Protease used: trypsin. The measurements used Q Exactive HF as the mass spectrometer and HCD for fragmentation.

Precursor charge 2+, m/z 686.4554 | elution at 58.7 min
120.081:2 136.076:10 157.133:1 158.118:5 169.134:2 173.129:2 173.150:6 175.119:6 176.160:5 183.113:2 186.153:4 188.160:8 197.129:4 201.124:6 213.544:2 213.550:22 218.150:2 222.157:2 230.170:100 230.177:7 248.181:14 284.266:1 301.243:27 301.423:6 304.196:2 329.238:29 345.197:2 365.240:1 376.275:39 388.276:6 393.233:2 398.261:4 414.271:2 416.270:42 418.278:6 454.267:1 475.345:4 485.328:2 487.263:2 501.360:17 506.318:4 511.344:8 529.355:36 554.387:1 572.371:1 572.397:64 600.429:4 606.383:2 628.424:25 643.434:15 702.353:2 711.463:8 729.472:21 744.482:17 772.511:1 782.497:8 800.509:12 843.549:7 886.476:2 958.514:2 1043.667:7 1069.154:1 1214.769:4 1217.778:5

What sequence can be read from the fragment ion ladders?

In neutral form, the 2+ precursor at m/z 686.4554 has a mass of 1370.896 Da.

From a start of water plus a proton (19.018), the y ions read from the C-terminal end:
y1 376.275: +357.257 = K(+229.16)
y2 475.345: +99.070 = V
y3 572.397: +97.052 = P
y4 643.434: +71.037 = A
y5 744.482: +101.048 = T
y6 843.549: +99.067 = V
y8 1043.667: +200.118 = a gap that fits L/I + S, or T + V (order open)
Gap from the last y ion to MH+: 328.24 = V with the terminal +229.16

The b-ion series, read from the N-terminus, with a start of 1.007 (one proton):
b1 329.238: +328.231 = V with the terminal +229.16
b2 416.270: +87.032 = S
b3 529.355: +113.085 = L/I
b4 628.424: +99.069 = V
b5 729.472: +101.048 = T
b6 800.509: +71.037 = A
Delta (MH+ - H2O - last b): 553.38 = unidentified residues

[+229.1629]-VSLVTAPVK[+229.1629], calculated mass 1370.890 Da, is the peptide that was matched. Caveat: nothing in these steps tells L from I.

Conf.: 0.99
Fragment assignments:
376.275	y1+
475.345	y2+
572.397	y3+
643.434	y4+
744.482	y5+
843.549	y6+
1043.667	y8+
329.238	b1+
416.270	b2+
529.355	b3+
628.424	b4+
729.472	b5+
800.509	b6+
554.387	y3-H2O+
398.261	b2-H2O+
511.344	b3-H2O+
711.463	b5-H2O+
782.497	b6-H2O+
301.243	a1+
388.276	a2+
501.360	a3+
600.429	a4+
772.511	a6+
169.134	internal PV-CO
173.129	internal SL-CO
183.113	internal SL-H2O
197.129	internal PV
201.124	internal SL
230.170	whole tag